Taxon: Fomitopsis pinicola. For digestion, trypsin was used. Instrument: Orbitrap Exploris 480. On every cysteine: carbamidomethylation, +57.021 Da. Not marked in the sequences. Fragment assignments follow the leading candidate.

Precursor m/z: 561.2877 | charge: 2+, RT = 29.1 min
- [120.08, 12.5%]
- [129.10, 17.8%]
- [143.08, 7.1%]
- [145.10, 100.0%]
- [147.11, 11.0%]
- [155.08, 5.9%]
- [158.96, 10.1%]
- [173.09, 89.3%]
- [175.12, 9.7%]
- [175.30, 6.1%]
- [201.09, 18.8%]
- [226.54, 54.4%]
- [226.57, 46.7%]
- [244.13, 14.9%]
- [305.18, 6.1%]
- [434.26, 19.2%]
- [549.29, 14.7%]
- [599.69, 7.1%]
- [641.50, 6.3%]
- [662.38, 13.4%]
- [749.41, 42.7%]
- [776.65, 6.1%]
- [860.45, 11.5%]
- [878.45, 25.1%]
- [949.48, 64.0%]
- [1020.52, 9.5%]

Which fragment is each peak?
147.11 y1 +K | 434.26 y4 +SSL | 549.29 y5 +D | 662.38 y6 +L | 749.41 y7 +S | 878.45 y8 +E | 949.48 y9 +A | 1020.52 y10 +A | 173.09 b2 +TA | 244.13 b3 +A | 129.10 y1-H2O | 860.45 y8-H2O | 155.08 b2-H2O | 145.10 a2 | 143.08 int AA | 201.09 int AE

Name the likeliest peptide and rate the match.
1. TAAESLDSSLK (almost certain)